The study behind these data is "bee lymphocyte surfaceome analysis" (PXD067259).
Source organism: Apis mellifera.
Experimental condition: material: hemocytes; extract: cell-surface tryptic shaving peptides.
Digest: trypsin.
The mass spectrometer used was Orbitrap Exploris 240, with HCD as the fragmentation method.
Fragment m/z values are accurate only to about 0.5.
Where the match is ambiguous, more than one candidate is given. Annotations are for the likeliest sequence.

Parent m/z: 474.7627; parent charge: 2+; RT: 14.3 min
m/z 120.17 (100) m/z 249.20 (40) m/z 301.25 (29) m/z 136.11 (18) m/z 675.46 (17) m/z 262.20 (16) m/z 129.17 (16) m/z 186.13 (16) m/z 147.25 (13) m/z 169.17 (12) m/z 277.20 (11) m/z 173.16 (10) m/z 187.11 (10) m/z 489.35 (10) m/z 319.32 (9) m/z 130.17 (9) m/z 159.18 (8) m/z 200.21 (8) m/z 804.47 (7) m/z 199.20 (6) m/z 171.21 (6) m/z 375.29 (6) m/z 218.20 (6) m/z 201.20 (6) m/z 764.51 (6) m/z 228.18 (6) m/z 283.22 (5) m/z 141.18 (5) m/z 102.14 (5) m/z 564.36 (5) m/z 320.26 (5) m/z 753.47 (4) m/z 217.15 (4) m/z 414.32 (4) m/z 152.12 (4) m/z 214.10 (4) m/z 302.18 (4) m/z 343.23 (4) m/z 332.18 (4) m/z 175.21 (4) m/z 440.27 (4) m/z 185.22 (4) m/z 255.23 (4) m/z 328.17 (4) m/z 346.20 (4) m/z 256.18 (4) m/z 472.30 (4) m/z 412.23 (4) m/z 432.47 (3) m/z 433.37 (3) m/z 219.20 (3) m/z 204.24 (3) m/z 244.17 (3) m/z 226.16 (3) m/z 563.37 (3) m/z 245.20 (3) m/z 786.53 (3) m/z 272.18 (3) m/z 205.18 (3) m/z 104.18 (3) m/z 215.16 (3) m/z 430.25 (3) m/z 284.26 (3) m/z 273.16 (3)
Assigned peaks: 147.25: y1 +K | 218.20: y2 +A | 319.32: y3 +T | 432.47: y4 +L | 563.37: y5 +M | 186.13: b2 +GQ | 129.17: y1-H2O | 200.21: y2-H2O | 301.25: y3-H2O | 414.32: y4-H2O | 169.17: b2-NH3 | 255.23: b3-H2O | 489.35: a5 | 104.18: imm. M
Candidate: GQSIMLTAK, probability 0.99
Chemical formula: C40H73N11O13S
Share of listed intensity explained: 25%
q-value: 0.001
Species: Apis mellifera
Measured neutral mass: 947.511 Da